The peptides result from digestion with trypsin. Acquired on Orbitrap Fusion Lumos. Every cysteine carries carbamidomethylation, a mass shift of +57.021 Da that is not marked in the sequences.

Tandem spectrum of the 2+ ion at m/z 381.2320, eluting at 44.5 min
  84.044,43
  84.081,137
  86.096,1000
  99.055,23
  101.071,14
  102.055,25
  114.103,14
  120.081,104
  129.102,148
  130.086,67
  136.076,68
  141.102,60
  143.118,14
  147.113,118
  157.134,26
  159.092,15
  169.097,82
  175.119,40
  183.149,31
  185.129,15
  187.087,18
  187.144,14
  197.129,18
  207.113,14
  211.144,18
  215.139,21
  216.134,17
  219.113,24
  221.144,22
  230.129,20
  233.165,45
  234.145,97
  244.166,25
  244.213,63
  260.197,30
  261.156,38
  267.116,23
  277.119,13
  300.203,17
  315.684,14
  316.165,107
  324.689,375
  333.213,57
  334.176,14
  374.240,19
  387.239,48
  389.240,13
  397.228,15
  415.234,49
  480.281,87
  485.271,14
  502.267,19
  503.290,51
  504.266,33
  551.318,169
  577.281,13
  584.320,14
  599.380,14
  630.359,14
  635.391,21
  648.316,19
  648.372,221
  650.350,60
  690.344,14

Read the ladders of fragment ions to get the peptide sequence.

With a charge of 2+, the precursor at m/z 381.2320 amounts to 760.449 Da as a neutral molecule.

The y series goes from the C-terminus, and its starting value is water plus a proton (19.018):
y1 147.113: +128.095 = K
y2 234.145: +87.032 = S
y3 333.213: +99.068 = V
y4 480.281: +147.068 = F
y5 551.318: +71.037 = A
y6 648.372: +97.054 = P
Beyond the last y ion, up to the whole peptide (MH+): 113.08 = L/I

Result: IPAFVSK, 760.448 Da (calculated). Caveat: nothing in these steps tells L from I.

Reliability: 99%
Fragment assignments:
- 147.113: y1
- 234.145: y2
- 333.213: y3
- 480.281: y4
- 551.318: y5
- 648.372: y6
- 324.689: y6++
- 211.144: b2
- 129.102: y1-H2O
- 130.086: y1-NH3
- 216.134: y2-H2O
- 630.359: y6-H2O
- 315.684: y6-H2O++
- 183.149: a2
- 141.102: internal PA-CO
- 169.097: internal PA
- 219.113: internal AF
- 316.165: internal PAF
- 334.176: internal FVS
- 415.234: internal PAFV
- 502.267: internal PAFVS
- 84.081: immonium K-NH3
- 86.096: immonium L/I
- 120.081: immonium F